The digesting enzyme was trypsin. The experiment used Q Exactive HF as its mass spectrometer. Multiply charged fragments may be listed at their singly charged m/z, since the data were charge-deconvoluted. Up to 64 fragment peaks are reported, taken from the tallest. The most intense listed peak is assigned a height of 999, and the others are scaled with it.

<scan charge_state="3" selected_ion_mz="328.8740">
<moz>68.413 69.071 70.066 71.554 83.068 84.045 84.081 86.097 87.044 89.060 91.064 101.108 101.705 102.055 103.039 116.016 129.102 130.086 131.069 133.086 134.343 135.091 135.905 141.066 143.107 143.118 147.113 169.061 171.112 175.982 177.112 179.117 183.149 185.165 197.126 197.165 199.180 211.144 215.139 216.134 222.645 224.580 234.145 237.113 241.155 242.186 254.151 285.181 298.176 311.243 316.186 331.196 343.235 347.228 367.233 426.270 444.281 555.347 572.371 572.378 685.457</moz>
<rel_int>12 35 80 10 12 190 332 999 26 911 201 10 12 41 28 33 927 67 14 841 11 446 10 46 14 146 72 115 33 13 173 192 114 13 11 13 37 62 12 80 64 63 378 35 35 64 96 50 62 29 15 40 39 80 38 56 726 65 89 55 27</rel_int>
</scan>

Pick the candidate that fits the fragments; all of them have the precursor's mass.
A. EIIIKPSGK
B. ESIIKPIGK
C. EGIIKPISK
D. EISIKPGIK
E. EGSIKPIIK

Option C. The number of matched b and y ions is 1 for A, 1 for B, 8 for C, 1 for D and 1 for E.

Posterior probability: 99%
Peak assignments: 86.097 = imm(L/I), 129.102 = y1-H2O, 444.281 = y4, 234.145 = y2, 84.081 = imm(K-NH3), 84.045 = imm(E-H2O), 169.061 = b2-H2O, 347.228 = y3, 216.134 = y2-H2O, 70.066 = imm(P), 147.113 = y1, 130.086 = y1-NH3, 555.347 = y5-NH3, 222.645 = y4²⁺, 298.176 = int PIS, 426.270 = y4-H2O, 572.378 = y5, 102.055 = a1, 343.235 = y6²⁺, 367.233 = b7-H2O²⁺, 685.457 = y6, 101.108 = imm(K)